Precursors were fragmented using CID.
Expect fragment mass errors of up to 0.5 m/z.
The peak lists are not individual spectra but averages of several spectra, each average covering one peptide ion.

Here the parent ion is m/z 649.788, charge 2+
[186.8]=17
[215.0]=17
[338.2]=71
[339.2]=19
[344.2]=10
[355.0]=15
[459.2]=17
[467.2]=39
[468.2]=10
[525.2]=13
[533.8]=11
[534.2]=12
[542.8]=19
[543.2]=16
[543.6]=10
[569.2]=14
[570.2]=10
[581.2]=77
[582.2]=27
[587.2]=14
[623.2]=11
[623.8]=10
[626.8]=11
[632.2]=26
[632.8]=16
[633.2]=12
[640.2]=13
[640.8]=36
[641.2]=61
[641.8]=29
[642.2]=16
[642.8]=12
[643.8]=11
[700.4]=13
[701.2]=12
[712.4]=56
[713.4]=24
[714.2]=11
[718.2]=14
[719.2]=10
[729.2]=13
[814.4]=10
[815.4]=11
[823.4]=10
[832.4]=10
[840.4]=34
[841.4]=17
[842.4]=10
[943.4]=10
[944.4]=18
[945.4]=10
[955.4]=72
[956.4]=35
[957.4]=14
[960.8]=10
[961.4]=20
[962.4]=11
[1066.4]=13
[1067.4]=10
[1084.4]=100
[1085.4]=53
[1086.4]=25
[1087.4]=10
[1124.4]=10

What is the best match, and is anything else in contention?
TLEDQMNEYR
Estimated confidence: 0.99
Next best: none found

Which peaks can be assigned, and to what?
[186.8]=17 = unknown
[215.0]=17 = b2
[338.2]=71 = y2
[339.2]=19 = unknown
[344.2]=10 = b3
[355.0]=15 = unknown
[459.2]=17 = b4
[467.2]=39 = y3
[468.2]=10 = y3 M+1
[525.2]=13 = unknown
[533.8]=11 = unknown
[534.2]=12 = unknown
[542.8]=19 = y8^2+
[543.2]=16 = unknown
[543.6]=10 = unknown
[569.2]=14 = b5-H2O
[570.2]=10 = unknown
[581.2]=77 = y4
[582.2]=27 = y4 M+1
[587.2]=14 = b5
[623.2]=11 = unknown
[623.8]=10 = unknown
[626.8]=11 = unknown
[632.2]=26 = unknown
[632.8]=16 = unknown
[633.2]=12 = unknown
[640.2]=13 = unknown
[640.8]=36 = unknown
[641.2]=61 = prec-H2O^2+
[641.8]=29 = unknown
[642.2]=16 = unknown
[642.8]=12 = unknown
[643.8]=11 = unknown
[700.4]=13 = unknown
[701.2]=12 = unknown
[712.4]=56 = y5
[713.4]=24 = y5 M+1
[714.2]=11 = unknown
[718.2]=14 = b6
[719.2]=10 = unknown
[729.2]=13 = unknown
[814.4]=10 = b7-H2O
[815.4]=11 = b7-NH3
[823.4]=10 = unknown
[832.4]=10 = b7
[840.4]=34 = y6
[841.4]=17 = y6 M+1
[842.4]=10 = unknown
[943.4]=10 = b8-H2O
[944.4]=18 = b8-NH3
[945.4]=10 = b8-NH3 M+1
[955.4]=72 = y7
[956.4]=35 = y7 M+1
[957.4]=14 = unknown
[960.8]=10 = unknown
[961.4]=20 = b8
[962.4]=11 = b8 M+1
[1066.4]=13 = y8-H2O
[1067.4]=10 = unknown
[1084.4]=100 = y8
[1085.4]=53 = y8 M+1
[1086.4]=25 = unknown
[1087.4]=10 = unknown
[1124.4]=10 = b9

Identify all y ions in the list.
y2, y3, y4, y5, y6, y7 and y8.

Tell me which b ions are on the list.
b2, b3, b4, b5, b6, b7, b8 and b9.

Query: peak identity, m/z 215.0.
The signal at m/z 215.0 is annotated b2: the first 2 residues (TL), charge 1+.